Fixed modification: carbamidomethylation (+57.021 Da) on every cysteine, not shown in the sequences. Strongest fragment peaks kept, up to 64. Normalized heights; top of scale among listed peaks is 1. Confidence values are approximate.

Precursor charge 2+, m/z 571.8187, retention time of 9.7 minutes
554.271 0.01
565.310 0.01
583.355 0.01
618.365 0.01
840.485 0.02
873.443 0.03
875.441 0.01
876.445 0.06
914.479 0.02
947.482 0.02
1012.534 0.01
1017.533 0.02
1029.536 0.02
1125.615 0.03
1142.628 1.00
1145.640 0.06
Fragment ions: b5 583.36, y8 873.44, y9-NH3 1012.53, y9 1029.54, p 1142.63
Proposed peptide: LRAELQEGAR
Match probability: 85%
Competing matches: none of these (15%)
Modified residues: none | Chemical formula: C47H83N17O16 | Calculated mass: 1141.6204 Da | Matched intensity: 79% | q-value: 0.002 | Protein match: Apolipoprotein A-I (APOA1, P02647) | Species: Homo sapiens | Neutral mass: 1141.623 Da

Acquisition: Derived from Homo sapiens. Protease used: trypsin. Instrument | maXis.